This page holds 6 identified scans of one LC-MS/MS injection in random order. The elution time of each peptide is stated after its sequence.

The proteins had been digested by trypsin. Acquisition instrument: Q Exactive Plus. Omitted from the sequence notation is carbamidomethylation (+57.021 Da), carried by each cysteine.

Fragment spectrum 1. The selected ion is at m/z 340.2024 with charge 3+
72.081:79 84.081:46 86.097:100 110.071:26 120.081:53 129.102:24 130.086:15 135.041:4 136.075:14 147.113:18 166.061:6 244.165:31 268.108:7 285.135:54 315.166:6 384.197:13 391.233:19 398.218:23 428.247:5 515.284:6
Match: KGELSIFPK
Posterior probability: 99%
Annotated peaks:
- y1, 147.113
- y2, 244.165
- y3, 391.233
- b3, 315.166
- b4, 428.247
- b5, 515.284
- y1-H2O, 129.102
- y1-NH3, 130.086
- K-NH3 immonium, 84.081
- L/I immonium, 86.097
- F immonium, 120.081
Eluted at 79.8 min

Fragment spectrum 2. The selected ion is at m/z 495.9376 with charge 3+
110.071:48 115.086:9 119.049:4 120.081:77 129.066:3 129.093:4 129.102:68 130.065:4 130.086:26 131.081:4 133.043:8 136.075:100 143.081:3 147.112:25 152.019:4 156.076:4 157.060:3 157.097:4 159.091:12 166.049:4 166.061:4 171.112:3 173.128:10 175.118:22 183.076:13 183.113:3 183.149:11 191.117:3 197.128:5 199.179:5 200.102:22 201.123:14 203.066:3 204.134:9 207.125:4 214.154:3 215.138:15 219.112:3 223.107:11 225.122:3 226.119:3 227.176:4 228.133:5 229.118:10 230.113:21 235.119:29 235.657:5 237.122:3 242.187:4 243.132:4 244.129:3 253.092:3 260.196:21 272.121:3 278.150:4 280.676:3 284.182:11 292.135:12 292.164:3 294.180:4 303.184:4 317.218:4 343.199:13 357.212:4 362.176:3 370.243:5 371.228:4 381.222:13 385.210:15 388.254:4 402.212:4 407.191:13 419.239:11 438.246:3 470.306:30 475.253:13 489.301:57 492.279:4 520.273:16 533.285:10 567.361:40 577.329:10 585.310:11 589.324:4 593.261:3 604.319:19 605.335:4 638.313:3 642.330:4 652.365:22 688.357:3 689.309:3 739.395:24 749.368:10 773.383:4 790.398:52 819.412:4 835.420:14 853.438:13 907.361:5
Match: YKDLLNSYTQLK
Posterior probability: 99%
Annotated peaks:
- y1, 147.112
- y2, 260.196
- y3, 388.254
- y4, 489.301
- y5, 652.365
- y6, 739.395
- y7, 853.438
- b2, 292.164
- b3, 407.191
- b4, 520.273
- y1-H2O, 129.102
- y1-NH3, 130.086
- y2-H2O, 242.187
- y3-H2O, 370.243
- y3-NH3, 371.228
- y7-H2O, 835.420
- y8-NH3^2, 475.253
- a4, 492.279
- internal TQL, 343.199
- internal KDL, 357.212
- Y immonium, 136.075
Eluted at 93.2 min

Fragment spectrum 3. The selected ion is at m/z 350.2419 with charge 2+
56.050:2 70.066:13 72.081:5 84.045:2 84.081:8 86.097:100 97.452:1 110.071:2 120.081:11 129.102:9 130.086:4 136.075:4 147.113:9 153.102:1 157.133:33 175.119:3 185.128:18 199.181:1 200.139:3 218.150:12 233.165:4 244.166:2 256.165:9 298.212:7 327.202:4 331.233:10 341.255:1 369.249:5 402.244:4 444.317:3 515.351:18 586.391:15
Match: LAAILAK
Posterior probability: 99%
Annotated peaks:
- y1, 147.113
- y2, 218.150
- y3, 331.233
- y4, 444.317
- y5, 515.351
- y6, 586.391
- b2, 185.128
- b3, 256.165
- b4, 369.249
- y1-H2O, 129.102
- y1-NH3, 130.086
- y2-H2O, 200.139
- a2, 157.133
- a4, 341.255
- internal AIL, 298.212
- K-NH3 immonium, 84.081
- L/I immonium, 86.097
Eluted at 58.5 min

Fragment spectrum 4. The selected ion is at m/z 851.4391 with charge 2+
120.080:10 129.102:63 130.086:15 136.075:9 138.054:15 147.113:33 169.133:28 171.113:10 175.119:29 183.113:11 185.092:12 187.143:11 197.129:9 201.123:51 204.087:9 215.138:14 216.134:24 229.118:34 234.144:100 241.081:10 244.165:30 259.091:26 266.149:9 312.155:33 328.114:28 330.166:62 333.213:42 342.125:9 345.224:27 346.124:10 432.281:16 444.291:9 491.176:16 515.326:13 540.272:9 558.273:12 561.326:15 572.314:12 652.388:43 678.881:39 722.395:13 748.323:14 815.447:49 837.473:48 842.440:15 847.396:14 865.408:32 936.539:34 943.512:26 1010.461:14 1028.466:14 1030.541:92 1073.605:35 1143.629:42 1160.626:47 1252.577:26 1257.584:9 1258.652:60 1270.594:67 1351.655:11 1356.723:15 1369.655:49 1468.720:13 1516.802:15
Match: EESPVSHVYLEVVSK
Posterior probability: 99%
Annotated peaks:
- y1, 147.113
- y2, 234.144
- y3, 333.213
- y4, 432.281
- y5, 561.326
- y7, 837.473
- y8, 936.539
- y9, 1073.605
- y10, 1160.626
- y12^2, 678.881
- y13^2, 722.395
- b2, 259.091
- b3, 346.124
- b8, 865.408
- b9, 1028.466
- b11, 1270.594
- b12, 1369.655
- b13, 1468.720
- y1-H2O, 129.102
- y1-NH3, 130.086
- y2-H2O, 216.134
- y10-NH3^2, 572.314
- b2-H2O, 241.081
- b3-H2O, 328.114
- b7-H2O, 748.323
- b8-H2O, 847.396
- b9-H2O, 1010.461
- b11-H2O, 1252.577
- b12-H2O, 1351.655
- p-H2O^2, 842.440
- internal PV-CO, 169.133
- internal SP, 185.092
- internal PV, 197.129
- Y immonium, 136.075
Another precursor seems to contribute: EVTLDLSQYHAVAVR (2+), giving y1 175.119, b2 229.118, b3 330.166, y3 345.224, y4 444.291, b5 558.273, y6 652.388, y7 815.447, y8 943.512, y9 1030.541, y10 1143.629, y11 1258.652
Eluted at 103.2 min

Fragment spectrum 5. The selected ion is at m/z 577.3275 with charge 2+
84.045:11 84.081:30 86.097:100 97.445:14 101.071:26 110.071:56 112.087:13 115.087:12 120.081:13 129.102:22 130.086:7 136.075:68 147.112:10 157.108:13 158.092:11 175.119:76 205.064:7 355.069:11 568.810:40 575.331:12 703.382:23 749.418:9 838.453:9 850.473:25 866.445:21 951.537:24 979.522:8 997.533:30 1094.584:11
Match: RFTGLQYLR
Posterior probability: 99%
Annotated peaks:
- y1, 175.119
- y6, 749.418
- y7, 850.473
- y8, 997.533
- b5, 575.331
- b6, 703.382
- b7, 866.445
- b8, 979.522
- y1-H2O, 157.108
- y1-NH3, 158.092
- a7, 838.453
- a8, 951.537
- p-NH3^2, 568.810
- Q-NH3 immonium, 84.045
- L/I immonium, 86.097
- Q immonium, 101.071
- R-NH3 immonium, 112.087
- F immonium, 120.081
- Y immonium, 136.075
Eluted at 83.0 min

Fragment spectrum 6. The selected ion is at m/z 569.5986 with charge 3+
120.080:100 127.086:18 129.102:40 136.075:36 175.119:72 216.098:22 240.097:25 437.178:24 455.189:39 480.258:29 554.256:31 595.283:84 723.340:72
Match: (-17.03)-QQSQVLDAMQDSFAR
Posterior probability: 99%
Annotated peaks:
- y1, 175.119
- y4, 480.258
- y5, 595.283
- y6, 723.340
- b2, 240.097
- b4, 455.189
- b5, 554.256
- b4-H2O, 437.178
- internal QS, 216.098
- F immonium, 120.080
Eluted at 132.2 min